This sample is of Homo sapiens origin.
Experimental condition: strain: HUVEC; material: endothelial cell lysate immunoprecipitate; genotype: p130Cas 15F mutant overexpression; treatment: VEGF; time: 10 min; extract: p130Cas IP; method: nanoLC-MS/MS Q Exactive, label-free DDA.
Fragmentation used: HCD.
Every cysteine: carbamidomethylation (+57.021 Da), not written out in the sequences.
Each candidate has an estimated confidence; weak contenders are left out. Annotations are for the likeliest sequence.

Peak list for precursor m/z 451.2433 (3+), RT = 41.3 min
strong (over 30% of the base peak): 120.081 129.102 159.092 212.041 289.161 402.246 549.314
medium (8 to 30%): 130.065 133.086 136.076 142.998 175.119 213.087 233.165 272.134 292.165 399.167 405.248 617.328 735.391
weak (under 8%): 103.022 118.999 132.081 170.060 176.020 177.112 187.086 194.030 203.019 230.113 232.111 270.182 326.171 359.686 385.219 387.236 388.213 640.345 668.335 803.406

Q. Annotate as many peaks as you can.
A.
m/z 120.081: Imm-F
m/z 136.076: Imm-Y
m/z 159.092: Imm-W
m/z 175.119: y1
m/z 213.087: int. PD
m/z 272.134: y2-NH3
m/z 289.161: y2
m/z 292.165: b2
m/z 326.171: int. IPD
m/z 359.686: y5-NH3²⁺
m/z 385.219: y3-NH3
m/z 387.236: b3-H2O
m/z 399.167: int. PDW
m/z 402.246: y3
m/z 405.248: b3
m/z 549.314: y4
m/z 617.328: b5
m/z 735.391: y5
m/z 803.406: b6

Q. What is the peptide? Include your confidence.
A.
1. YKIPDWFLNR	99%